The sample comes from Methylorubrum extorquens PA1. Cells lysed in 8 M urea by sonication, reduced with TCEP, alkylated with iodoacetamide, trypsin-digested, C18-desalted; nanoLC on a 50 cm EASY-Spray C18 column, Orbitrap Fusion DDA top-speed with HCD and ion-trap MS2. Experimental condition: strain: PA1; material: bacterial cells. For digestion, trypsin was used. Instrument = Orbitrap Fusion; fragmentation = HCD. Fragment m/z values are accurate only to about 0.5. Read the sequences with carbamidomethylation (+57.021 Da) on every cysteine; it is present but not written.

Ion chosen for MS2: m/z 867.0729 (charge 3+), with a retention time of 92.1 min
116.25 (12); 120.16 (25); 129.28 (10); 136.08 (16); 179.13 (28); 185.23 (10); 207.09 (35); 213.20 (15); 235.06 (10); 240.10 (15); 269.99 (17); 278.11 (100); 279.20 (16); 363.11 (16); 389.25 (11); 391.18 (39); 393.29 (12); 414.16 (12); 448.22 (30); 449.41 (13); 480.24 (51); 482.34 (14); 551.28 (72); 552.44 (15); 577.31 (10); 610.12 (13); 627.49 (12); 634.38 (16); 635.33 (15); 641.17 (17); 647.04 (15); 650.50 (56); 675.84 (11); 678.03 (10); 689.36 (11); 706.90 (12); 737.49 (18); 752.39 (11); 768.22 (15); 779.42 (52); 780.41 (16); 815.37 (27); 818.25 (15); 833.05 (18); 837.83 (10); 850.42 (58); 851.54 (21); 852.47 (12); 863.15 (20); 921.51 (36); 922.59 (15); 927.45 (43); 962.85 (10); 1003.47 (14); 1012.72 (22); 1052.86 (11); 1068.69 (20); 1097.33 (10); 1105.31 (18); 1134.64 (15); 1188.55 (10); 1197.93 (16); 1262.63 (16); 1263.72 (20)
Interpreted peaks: y3 +MSR (393.29); y4 +S (480.24); y5 +A (551.28); y6 +V (650.50); y7 +E (779.42); y8 +A (850.42); y9 +A (921.51); y21^2+ (1105.31); b1 +(carb)-Y (207.09); b2 +A (278.11); b3 +L (391.18); b4 +G (448.22); b5 +E (577.31); b6 +G (634.38); b11 (1262.63); a1 (179.13); Imm-F (120.16); Imm-Y (136.08); y5 isotope (552.44); y7 isotope (780.41); y8 isotope (851.54); y9 isotope (922.59)
Suggested sequence: (carb)-YALGEGIEKEEGPDFAAEVASMSR
Confidence in the match: probable
Runners-up: -
Modifications: carbamylation on the N-terminus
Chemical formula: C111H171N29O41S
Calculated mass: 2598.1908 Da
Intensity explained: 54%
Bond coverage: 14 of 23
Source protein: Elongation factor Ts (tsf, A9W4G4)
Location: 283-306
Organism: Methylorubrum extorquens
Observed mass: 2598.197 Da
Order taken from the database: I7-E11, G12-F15, M22-R24